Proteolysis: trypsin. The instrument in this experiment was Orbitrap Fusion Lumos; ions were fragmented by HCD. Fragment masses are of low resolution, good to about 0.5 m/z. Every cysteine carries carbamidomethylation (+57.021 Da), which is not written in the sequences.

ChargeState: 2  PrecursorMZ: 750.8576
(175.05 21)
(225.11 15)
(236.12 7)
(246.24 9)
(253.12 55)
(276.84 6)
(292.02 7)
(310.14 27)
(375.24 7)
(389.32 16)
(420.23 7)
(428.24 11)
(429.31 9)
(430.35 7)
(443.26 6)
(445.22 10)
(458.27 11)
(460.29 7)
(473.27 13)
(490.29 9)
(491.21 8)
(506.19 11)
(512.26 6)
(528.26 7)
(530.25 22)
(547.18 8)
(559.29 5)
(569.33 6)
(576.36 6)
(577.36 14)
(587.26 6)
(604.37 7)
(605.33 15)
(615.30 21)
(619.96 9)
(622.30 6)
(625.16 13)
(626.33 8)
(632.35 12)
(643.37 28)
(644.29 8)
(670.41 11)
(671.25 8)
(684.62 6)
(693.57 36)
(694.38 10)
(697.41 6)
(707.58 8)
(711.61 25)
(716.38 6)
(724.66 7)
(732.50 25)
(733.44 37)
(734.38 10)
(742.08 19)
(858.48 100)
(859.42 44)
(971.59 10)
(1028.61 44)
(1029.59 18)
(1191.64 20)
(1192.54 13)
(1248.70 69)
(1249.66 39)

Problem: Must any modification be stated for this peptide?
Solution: The answer is no.

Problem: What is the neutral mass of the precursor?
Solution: 1499.701 Da = 2 × (m/z − 1.00728).

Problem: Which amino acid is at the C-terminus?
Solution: Arginine [R].

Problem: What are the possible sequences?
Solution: DHGYGIPEKDVDR
How sure: 99%
Not ruled out: none found

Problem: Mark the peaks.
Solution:
858.48: y7
1248.70: y11
253.12: b2
859.42: y7 isotope
1028.61: y9
1249.66: y11 isotope
693.57: y12++
643.37: b6
310.14: b3
530.25: b5
175.05: y1
615.30: a6 or y5-NH3
1191.64: y10
742.08: precursor-H2O++
1029.59: y9 isotope
389.32: y3
225.11: a2
1192.54: y10 isotope
473.27: b4
632.35: y5
971.59: y8
445.22: a4
644.29: b6 isotope
236.12: b2-NH3
292.02: b3-H2O
512.26: b5-H2O

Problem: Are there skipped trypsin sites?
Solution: 1; cleavage was missed after K9.

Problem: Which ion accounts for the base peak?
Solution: At m/z 858.48 the ion is y7, which denotes the last 7 residues (PEKDVDR), charge 1+.

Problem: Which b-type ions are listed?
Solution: b2, b3, b4, b5 and b6.

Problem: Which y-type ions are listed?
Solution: y1, y3, y5, y7, y8, y9, y10, y11 and y12.